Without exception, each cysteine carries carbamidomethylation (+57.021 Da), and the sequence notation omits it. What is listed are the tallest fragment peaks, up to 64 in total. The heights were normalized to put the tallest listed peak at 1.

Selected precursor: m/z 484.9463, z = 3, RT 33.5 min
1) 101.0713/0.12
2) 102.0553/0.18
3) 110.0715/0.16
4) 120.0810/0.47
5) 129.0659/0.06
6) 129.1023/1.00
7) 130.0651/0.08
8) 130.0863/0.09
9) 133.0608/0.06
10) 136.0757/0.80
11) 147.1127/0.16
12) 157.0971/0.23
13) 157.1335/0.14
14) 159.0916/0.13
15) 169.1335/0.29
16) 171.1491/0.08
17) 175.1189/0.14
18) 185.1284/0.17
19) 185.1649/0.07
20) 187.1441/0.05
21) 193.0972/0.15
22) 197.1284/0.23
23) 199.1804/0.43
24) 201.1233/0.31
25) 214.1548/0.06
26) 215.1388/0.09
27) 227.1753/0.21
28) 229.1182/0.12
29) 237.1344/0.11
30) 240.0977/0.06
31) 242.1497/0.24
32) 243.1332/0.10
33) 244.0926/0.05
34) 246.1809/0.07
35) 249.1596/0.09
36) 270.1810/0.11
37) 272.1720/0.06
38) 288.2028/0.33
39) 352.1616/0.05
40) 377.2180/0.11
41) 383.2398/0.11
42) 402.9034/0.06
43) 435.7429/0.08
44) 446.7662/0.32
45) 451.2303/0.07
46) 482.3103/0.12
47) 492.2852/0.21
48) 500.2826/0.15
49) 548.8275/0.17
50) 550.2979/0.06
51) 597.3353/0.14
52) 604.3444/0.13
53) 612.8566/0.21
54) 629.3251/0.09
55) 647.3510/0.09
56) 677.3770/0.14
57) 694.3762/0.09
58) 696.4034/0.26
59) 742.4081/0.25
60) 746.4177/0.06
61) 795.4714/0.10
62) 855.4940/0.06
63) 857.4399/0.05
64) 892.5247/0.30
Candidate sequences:
#1 GVIAGYPVVDVHVK (99%)
Calculated mass: 1451.8136 Da | Cleavages seen: 10 of 13 | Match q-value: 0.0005 | Protein: Elongation factor G (fusA2, B5Y9M7) | Position in protein: 514-527 | Organism: Coprothermobacter proteolyticus
Peak assignments: 110.0715 Imm-H, 129.1023 a2, 130.0863 y1-NH3, 136.0757 Imm-Y, 147.1127 y1, 157.0971 b2, 242.1497 int. IAG, 246.1809 y2, 270.1810 b3, 352.1616 int. DVH, 383.2398 y3, 446.7662 y8^2, 451.2303 int. VDVH, 482.3103 y4, 597.3353 y5, 647.3510 int. PVVDVH, 696.4034 y6, 795.4714 y7, 892.5247 y8

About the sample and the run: Sample details: organism: SEM1b microbial consortium (Ruminiclostridium thermocellum, Coprothermobacter proteolyticus, Methanothermobacter thermautotrophicus and others); material: cells from culture; medium: spruce cellulose medium; time: 23 h. The protease used was trypsin. Data were collected with HCD fragmentation on Q Exactive.